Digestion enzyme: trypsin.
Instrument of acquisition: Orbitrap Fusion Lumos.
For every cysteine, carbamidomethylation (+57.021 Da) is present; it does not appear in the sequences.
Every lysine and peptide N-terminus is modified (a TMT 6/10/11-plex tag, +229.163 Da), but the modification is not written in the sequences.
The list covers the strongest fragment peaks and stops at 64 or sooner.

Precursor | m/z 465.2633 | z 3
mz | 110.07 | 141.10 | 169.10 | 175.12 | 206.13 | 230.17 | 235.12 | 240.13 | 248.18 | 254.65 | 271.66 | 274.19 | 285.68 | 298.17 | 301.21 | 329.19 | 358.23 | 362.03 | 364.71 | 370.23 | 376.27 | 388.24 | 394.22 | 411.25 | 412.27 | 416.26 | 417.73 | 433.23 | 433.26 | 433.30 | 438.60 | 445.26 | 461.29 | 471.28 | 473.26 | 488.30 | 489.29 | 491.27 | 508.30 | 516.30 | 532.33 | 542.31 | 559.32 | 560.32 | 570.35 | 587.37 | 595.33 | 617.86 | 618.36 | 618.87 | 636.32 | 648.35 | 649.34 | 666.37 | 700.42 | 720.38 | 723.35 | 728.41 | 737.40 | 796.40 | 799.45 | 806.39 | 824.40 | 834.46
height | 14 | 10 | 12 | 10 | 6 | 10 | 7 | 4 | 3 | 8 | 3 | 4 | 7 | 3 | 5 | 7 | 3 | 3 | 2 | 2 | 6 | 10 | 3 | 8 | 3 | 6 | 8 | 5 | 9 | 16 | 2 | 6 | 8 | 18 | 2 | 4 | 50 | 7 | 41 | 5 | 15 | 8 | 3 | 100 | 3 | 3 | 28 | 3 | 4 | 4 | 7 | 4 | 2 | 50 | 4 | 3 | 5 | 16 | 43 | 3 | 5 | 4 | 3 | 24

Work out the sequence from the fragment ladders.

With m/z 465.2633 and charge 3+, the precursor has a neutral mass of 1392.768 Da.

Starting from water plus a proton (19.018), the y series reads from the C-terminus:
y1 175.12: +156.10 = R
y2 274.19: +99.07 = V
y3 411.25: +137.06 = H
y4 508.30: +97.05 = P
y5 595.33: +87.03 = S
y6 666.37: +71.04 = A
y7 737.40: +71.03 = A
y8 834.46: +97.06 = P
What is left from the last y ion to MH+: 559.32 = residues not identified by this step

b series (read from the N-terminus; start 1.007, a proton):
b1 301.21: +300.20 = A with the terminal +229.16
b2 388.24: +87.03 = S
b3 489.29: +101.05 = T
b4 560.32: +71.03 = A
b6 728.41: +168.09 = possibly A + P (order not shown)
b7 799.45: +71.04 = A

For the matched peptide, ASTAPAASPHVR, the calculated mass is 1392.768 Da.

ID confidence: confident
Fragment assignments:
560.32: b4
489.29: b3
666.37: y6
737.40: y7
508.30: y4
595.33: y5
834.46: y8
471.28: b3-H2O
728.41: b6
532.33: a4
110.07: imm. H
169.10: int. AP
141.10: int. AP-CO
388.24: b2
175.12: y1
230.17: cleaved tag
411.25: y3
461.29: a3
254.65: y4^2
417.73: y8^2
542.31: b4-H2O
235.12: int. PH
491.27: y4-NH3
206.13: y3^2
301.21: b1
799.45: b7
648.35: y6-H2O
700.42: a6
274.19: y2
240.13: int. APA
298.17: y5^2
720.38: y7-NH3
394.22: y3-NH3
649.34: y6-NH3
370.23: b2-H2O